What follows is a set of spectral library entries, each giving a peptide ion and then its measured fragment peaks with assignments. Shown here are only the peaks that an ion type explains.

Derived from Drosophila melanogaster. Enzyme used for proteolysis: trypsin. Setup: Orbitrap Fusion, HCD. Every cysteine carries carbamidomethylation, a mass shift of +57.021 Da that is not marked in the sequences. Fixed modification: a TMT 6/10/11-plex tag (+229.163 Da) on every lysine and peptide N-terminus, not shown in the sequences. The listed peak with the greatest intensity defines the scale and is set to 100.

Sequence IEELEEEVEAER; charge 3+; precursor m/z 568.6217
158.092,13 [y1-17]
173.092,7 [int(EA-28)]
175.119,36 [y1]
201.087,7 [int(EA)]
201.123,8 [int(EV-28)]
229.118,8 [int(EV)]
230.170,19 [tag ion]
243.134,6 [int(EL)]
287.135,10 [y2-17]
304.161,7 [y2]
315.259,10 [a1]
343.254,18 [b1]
375.198,31 [y3]
444.302,6 [a2]
472.297,42 [b2]
486.231,10 [y4-18]
504.241,31 [y4]
573.343,26 [a3]
601.340,100 [b3]
603.309,22 [y5]
686.429,10 [a4]
714.342,6 [y6-18]
714.421,31 [b4]
732.350,18 [y6]
815.470,10 [a5]
843.466,27 [b5]
861.398,12 [y7]
972.512,10 [b6]
ID confidence: 99%

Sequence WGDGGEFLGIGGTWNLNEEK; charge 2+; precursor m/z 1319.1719
120.081,3 [immonium F]
159.092,7 [immonium W]
230.169,100 [tag ion]
244.092,3 [int(NE)]
376.275,31 [y1]
388.254,12 [a1]
416.249,17 [b1]
473.272,5 [b2]
487.307,4 [y2-18]
505.318,23 [y2]
588.298,64 [b3]
616.352,4 [y3-18]
634.360,15 [y3]
645.319,5 [b4]
674.346,3 [a5]
702.341,8 [b5]
731.380,4 [y4-17]
748.403,27 [y4]
803.388,19 [a6]
831.383,37 [b6]
861.488,15 [y5]
950.455,15 [a7]
958.505,4 [y6-17]
960.438,3 [b7-18]
975.529,13 [y6]
978.449,27 [b7]
1063.540,5 [a8]
1064.546,6 [a8 M+1]
1091.536,19 [b8]
1148.556,30 [b9]
1161.611,9 [y7]
1233.645,6 [a10]
1261.640,13 [b10]
1310.661,6 [parent-17^2]
1359.678,4 [y10-17]
1375.683,4 [b12]
1376.699,16 [y10]
1458.726,3 [b13-18]
1459.722,3 [b13-18 M+1]
1476.728,3 [b13]
1477.737,5 [b13 M+1]
1489.793,3 [y11]
1546.806,10 [y12]
ID confidence: 99%

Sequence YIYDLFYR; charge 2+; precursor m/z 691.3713
120.081,100 [immonium F]
136.075,56 [immonium Y]
158.092,24 [y1-17]
175.119,61 [y1]
230.170,78 [tag ion]
393.232,53 [b1]
506.317,36 [b2]
598.333,37 [y4]
784.406,45 [b4]
1044.548,31 [b6]
ID confidence: 95%

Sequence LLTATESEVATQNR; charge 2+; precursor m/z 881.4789
112.087,5 [immonium R-17]
175.119,24 [y1]
230.170,100 [tag ion]
272.135,10 [y2-17]
315.259,37 [a1]
343.253,58 [b1]
456.338,31 [b2]
557.387,15 [b3]
628.422,18 [b4]
688.372,18 [y6]
711.460,10 [b5-18]
729.470,15 [b5]
858.513,16 [b6]
872.479,12 [parent-18^2]
904.446,20 [y8]
1033.489,15 [y9]
1056.580,8 [b8-18]
1074.586,28 [b8]
1134.537,19 [y10]
1173.654,10 [b9]
1205.575,19 [y11]
1244.688,9 [b10]
1306.617,37 [y12]
1419.708,44 [y13]
ID confidence: 99%

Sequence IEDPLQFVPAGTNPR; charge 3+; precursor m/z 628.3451
112.087,4 [immonium R-17]
120.081,10 [immonium F]
158.092,10 [y1-17]
175.119,100 [y1]
230.113,3 [int(AGT)]
230.170,4 [tag ion]
255.145,3 [y2-17]
268.165,25 [int(VPA)]
272.172,2 [y2]
273.118,8 [int(GTN)]
339.202,17 [int(PLQ)]
343.255,2 [b1]
344.157,9 [int(AGTN)]
441.208,3 [int(PAGTN)]
454.229,20 [int(DPLQ)]
514.262,4 [y14^3]
544.284,2 [y5]
587.323,9 [b3]
615.321,2 [y6]
684.376,6 [b4]
712.373,11 [y7]
797.460,6 [b5]
925.518,5 [b6]
ID confidence: 99%

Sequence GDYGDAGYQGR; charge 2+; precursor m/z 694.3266
136.075,66 [immonium Y]
158.092,17 [y1-17]
175.119,37 [y1]
230.169,100 [tag ion]
402.219,27 [b2]
580.282,12 [y5]
651.319,65 [y6]
737.330,52 [b5]
805.361,24 [y8-18]
823.369,14 [y8]
865.389,34 [b7]
986.431,23 [y9]
1000.456,13 [a8]
1028.453,21 [b8]
ID confidence: 99%